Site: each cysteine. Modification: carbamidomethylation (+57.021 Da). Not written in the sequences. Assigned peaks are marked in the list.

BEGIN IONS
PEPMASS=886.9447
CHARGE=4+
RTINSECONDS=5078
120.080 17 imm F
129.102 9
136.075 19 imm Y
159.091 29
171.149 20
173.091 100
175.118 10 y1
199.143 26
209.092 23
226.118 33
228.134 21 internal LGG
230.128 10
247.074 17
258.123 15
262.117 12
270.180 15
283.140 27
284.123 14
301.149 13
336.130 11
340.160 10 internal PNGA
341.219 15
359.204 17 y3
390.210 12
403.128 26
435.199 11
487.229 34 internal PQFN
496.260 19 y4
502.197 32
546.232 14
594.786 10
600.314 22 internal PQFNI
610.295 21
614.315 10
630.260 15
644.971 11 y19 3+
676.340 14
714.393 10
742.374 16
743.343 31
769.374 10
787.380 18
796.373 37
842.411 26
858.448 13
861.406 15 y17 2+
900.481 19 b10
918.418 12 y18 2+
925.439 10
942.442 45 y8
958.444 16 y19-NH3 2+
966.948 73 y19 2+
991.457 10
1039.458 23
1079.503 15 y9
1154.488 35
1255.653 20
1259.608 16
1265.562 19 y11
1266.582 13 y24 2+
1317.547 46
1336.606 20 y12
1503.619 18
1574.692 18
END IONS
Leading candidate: LSLSSLGGNAIPQFNIPNGAGTVAGEHPYGEHPSR, 90%
Molecular formula: C155H238N46O50 | Theoretical neutral mass: 3543.7495 Da | Precursor mass error: +0.1 ppm | Matched intensity: 32% | Bonds covered: 12 of 34
Likely also present: VVAWYDNEWGYSQR/2 at m/z 886.91, with 199.143 b2 | 270.180 b3 | 390.210 y3 | 610.295 y5 | 796.373 y6 | 1039.458 y8 | 1154.488 y9 | 1317.547 y10 | 1503.619 y11

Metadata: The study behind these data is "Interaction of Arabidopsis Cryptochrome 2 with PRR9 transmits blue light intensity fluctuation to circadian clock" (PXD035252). In terms of species, the sample is from Arabidopsis thaliana. Sample details: genotype: PRR9:PRR9-GFP transgenic; material: seedlings; treatment: blue light 40 µmol m-2 s-1; time: 5 h blue light from ZT0 (ZT5); medium: MS medium with 3% sucrose; extract: GFP-Trap immunoprecipitation of PRR9-GFP, on-bead trypsin digest. Protease: trypsin. Mass spectrometer: Orbitrap Fusion Lumos. Fragmentation method: HCD.